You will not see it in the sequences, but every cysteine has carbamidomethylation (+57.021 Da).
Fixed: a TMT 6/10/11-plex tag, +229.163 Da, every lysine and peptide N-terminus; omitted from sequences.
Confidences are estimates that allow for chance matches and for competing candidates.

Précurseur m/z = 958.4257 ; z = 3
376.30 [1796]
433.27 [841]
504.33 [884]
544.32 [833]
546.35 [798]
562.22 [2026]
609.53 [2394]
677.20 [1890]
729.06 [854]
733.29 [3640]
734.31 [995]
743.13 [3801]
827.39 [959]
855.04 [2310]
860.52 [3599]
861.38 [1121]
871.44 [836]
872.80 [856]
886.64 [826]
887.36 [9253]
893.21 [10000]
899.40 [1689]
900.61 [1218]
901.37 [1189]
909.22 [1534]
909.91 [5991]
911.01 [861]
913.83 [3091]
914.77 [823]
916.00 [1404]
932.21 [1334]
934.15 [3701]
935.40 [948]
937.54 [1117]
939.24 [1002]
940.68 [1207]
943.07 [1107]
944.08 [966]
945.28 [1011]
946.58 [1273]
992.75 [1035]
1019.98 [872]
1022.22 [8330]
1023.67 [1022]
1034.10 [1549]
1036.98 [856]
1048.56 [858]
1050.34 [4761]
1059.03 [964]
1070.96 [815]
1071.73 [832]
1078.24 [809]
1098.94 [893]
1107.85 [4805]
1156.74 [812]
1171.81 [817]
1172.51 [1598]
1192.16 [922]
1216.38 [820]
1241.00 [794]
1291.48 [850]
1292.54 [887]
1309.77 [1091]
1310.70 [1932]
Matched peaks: 433.27 is y5 | 562.22 is y6 | 677.20 is y7 | 1292.54 is y12 | 1070.96 is y21^2+ | 733.29 is b5 | 609.53 is b10^2+ | 743.13 is b13^2+ | 872.80 is b15^2+ | 1098.94 is b19^2+ | 1156.74 is b20^2+ | 1291.48 is y13-H3PO4 | 1022.22 is y21-H3PO4^2+ | 992.75 is b18-H3PO4^2+ | 1050.34 is b19-H3PO4^2+ | 1107.85 is b20-H3PO4^2+ | 1172.51 is y24-H3PO4^2+ or b21-H3PO4^2+ | 734.31 is b5 iso1
Peptide candidates: {"DSEGDSLGARPGLPYGLS[+79.9663]DDESGGGR": "98%"}
Chemical formula: C112[13C]4H183N33[15N]O49P; Calculated mass: 2872.2715 Da; Mass error: -5.7 ppm; Matched intensity: 34%; Cleavages seen: 8 of 25; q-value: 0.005; Protein: Zinc finger protein 513 (ZNF513, Q8N8E2); Protein positions: 68-93; Order not fixed by the main ion series: D1-D5, S6-R10, P11-L13, G16-D19, S22-R26

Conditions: The biological material was derived from Homo sapiens. Experimental condition: strain: HEK293T; material: cells; extract: phosphopeptide enrichment (Fe-NTA); fraction: 3. Protease: trypsin. Spectra were acquired by CID fragmentation; the instrument was Orbitrap Fusion Lumos. The fragment scans are low resolution (about ±0.5 m/z).